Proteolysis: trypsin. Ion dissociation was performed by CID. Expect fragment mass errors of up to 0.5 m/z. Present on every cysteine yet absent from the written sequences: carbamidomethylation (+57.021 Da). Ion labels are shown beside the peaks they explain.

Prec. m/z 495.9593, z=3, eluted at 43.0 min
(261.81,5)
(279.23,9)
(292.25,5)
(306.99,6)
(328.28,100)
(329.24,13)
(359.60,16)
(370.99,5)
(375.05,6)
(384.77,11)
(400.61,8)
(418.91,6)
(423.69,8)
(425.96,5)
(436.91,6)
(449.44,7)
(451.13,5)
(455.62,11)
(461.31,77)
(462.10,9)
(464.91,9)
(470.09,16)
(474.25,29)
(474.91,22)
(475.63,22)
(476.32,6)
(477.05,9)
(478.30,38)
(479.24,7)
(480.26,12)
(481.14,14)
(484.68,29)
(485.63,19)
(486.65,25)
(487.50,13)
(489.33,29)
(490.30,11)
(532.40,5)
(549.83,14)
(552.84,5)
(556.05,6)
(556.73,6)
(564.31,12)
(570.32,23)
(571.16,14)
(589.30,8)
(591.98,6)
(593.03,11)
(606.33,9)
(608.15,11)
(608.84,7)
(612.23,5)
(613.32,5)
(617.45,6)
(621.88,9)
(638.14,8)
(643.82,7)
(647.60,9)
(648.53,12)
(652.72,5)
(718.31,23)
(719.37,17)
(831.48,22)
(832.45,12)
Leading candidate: none found
Precursor neutral mass: 1484.856 Da